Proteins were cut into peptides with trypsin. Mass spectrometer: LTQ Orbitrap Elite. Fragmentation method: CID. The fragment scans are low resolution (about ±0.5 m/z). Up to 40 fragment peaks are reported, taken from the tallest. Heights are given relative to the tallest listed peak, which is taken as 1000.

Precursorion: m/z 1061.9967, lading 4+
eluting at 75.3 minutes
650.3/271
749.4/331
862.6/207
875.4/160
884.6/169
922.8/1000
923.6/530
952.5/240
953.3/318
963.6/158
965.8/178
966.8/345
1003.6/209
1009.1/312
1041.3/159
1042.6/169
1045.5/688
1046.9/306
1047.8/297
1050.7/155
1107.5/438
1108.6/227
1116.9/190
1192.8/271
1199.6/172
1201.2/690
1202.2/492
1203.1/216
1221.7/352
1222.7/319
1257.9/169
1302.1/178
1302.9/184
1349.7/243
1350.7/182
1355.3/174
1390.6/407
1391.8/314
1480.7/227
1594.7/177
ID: EGRPFSGVTAC(+57.02)LDFC(+57.02)AHAHRDLHNM(+15.99)QNGSTLVC(+57.02)TLTR
Confidence in the match: very likely, 85%
PTMs: carbamidomethylation on C11, carbamidomethylation on C15, oxidation on M25 and carbamidomethylation on C33
Elemental formula: C176H278N58O57S4
Calculated monoisotopic mass: 4243.9521 Da
Explained intensity: 42%
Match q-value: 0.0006
Protein match: Methylcytosine dioxygenase TET2 (TET2, Q6N021)
Protein positions: 1364-1400
Organism: Homo sapiens
Measured neutral mass: 4243.958 Da
Order not fixed by the main ion series: E1-D13, F14-H17, A18-M25, C33-R37
Identified fragments: 650.3 y5 | 749.4 y6 | 862.6 y7 | 952.5 y24^3 | 953.3 b17^2 | 963.6 y8 | 1009.1 b26^3 | 1046.9 b27^3 | 1050.7 y9 | 1107.5 y10 | 1108.6 y10 M+1 | 1199.6 b32^3 | 1221.7 y11 | 1222.7 y11 M+1 | 1349.7 y12 | 1350.7 y12 M+1 | 1390.6 b13 | 1391.8 b13 M+1